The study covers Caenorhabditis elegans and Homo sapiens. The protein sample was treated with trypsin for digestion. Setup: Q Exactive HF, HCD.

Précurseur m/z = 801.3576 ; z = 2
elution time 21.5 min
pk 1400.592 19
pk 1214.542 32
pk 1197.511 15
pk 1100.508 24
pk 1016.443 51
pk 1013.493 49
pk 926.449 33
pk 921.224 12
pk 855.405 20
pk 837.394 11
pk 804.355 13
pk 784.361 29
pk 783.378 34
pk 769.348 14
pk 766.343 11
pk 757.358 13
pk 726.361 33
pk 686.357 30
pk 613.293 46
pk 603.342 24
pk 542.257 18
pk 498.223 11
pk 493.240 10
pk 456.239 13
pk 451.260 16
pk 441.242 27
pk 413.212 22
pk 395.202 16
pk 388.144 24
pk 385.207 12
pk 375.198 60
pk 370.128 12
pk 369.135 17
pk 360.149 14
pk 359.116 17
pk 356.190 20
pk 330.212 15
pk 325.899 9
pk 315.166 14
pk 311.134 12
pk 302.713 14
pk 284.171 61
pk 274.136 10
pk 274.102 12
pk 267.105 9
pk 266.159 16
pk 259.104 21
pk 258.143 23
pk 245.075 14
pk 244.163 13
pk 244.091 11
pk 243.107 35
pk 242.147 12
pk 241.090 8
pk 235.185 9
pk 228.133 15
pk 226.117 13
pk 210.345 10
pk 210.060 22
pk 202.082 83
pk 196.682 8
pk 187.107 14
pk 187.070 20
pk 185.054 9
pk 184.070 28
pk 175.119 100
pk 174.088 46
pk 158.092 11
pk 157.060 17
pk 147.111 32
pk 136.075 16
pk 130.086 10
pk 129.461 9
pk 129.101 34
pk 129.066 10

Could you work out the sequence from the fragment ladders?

The precursor has m/z 801.3576 and charge 2+, which gives a neutral mass of 1600.701 Da.

With water plus a proton (19.018) as the starting point, the y ladder from the C-terminus reads:
y1 147.111: +128.093 = K
y2 284.171: +137.060 = H
y3 413.212: +129.041 = E
y4 542.257: +129.045 = E
y5 613.293: +71.036 = A
y6 726.361: +113.068 = L/I
y7 855.405: +129.044 = E
y8 926.449: +71.044 = A
y9 1013.493: +87.044 = S
y10 1100.508: +87.015 = S
y11 1214.542: +114.034 = N
Delta mass, final y ion to intact peptide (MH+): 387.17 = a gap, not read here

b ladder, starting at 1.007 for a proton, read from the N-terminus:
b2 202.082: +201.075 = possibly N + S (order not shown)
b3 259.104: +57.022 = G
b4 388.144: +129.040 = E

Sequence with mass gaps: <gap 201.075>GENSSAELAEEHK. Any L could be I.

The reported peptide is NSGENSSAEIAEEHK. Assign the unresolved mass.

NS accounts for the 201.075 gap (calc. 201.075).
The peptide's calculated mass is 1600.697 Da.

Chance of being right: 0.99
Peak labels: 129.101 y1-H2O; 130.086 y1-NH3; 147.111 y1; 174.088 a2; 184.070 b2-H2O; 185.054 b2-NH3; 202.082 b2; 241.090 b3-H2O; 259.104 b3; 266.159 y2-H2O; 274.102 internal-SGE; 284.171 y2; 360.149 a4; 370.128 b4-H2O; 385.207 internal-AEIA; 388.144 b4; 395.202 y3-H2O; 413.212 y3; 542.257 y4; 613.293 y5; 726.361 y6; 837.394 y7-H2O; 855.405 y7; 926.449 y8; 1013.493 y9; 1100.508 y10; 1197.511 y11-NH3; 1214.542 y11